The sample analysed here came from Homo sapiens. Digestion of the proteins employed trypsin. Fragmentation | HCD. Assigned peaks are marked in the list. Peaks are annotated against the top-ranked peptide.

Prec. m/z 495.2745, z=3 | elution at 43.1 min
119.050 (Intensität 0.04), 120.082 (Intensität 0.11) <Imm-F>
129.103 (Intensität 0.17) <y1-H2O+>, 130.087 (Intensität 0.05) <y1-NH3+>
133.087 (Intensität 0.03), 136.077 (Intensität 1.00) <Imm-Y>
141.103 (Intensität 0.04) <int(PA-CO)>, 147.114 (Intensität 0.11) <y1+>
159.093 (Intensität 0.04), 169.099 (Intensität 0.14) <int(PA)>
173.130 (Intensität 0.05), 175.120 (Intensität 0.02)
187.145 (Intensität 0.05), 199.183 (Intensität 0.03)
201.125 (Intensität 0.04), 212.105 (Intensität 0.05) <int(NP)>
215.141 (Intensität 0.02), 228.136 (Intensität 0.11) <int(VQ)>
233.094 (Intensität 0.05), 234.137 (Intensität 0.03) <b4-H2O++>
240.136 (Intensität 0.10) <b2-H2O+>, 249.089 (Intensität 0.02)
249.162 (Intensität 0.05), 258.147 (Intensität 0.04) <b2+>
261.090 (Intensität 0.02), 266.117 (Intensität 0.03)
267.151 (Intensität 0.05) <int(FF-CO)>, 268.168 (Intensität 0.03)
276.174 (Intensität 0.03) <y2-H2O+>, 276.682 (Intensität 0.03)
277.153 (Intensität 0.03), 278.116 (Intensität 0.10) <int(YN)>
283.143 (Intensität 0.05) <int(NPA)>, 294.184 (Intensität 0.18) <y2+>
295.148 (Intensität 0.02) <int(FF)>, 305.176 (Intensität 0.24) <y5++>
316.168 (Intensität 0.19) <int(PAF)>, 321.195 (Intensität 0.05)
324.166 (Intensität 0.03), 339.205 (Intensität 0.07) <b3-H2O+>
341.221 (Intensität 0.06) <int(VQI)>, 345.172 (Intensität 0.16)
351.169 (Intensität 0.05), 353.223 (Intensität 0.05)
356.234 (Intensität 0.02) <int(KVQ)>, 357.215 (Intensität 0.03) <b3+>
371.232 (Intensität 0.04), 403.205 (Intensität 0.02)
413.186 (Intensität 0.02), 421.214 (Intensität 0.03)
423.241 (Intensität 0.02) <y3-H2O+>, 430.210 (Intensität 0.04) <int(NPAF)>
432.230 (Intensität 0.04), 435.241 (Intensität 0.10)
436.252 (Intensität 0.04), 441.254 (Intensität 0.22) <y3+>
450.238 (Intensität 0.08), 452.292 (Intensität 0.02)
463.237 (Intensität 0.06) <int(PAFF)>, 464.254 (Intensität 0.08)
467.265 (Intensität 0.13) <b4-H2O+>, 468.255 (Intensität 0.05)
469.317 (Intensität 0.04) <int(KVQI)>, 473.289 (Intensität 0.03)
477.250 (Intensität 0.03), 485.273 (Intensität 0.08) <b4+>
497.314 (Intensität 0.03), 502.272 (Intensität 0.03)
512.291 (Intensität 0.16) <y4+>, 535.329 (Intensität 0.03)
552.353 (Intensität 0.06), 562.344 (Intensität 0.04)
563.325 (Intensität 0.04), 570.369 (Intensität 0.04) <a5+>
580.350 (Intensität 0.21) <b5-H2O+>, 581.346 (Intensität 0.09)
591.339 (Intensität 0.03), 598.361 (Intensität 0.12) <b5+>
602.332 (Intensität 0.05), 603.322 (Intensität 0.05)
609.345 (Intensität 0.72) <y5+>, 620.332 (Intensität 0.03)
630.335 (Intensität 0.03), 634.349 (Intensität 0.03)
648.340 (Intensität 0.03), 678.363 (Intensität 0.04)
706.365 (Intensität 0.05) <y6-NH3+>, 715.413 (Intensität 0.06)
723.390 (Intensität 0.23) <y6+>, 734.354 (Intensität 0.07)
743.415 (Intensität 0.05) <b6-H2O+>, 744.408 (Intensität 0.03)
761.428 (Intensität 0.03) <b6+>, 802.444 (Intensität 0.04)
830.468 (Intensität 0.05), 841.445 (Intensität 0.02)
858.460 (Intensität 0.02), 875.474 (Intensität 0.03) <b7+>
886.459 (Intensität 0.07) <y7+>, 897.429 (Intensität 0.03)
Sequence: EKVQIYNPAFFK [0.99]
Formula: C72H106N16O18
Calculated mass: 1482.7871 Da
Mass error: +9.8 ppm
Matched intensity: 69%
Backbone bonds with an ion: 10 of 11
From protein: CMP-N-acetylneuraminate-beta-galactosamide-alpha-2,3-sialyltransferase 2 (ST3GAL2, Q16842)
Position in protein: 252-263
Precursor neutral mass: 1482.802 Da
Stretches of unproven order: E1-K2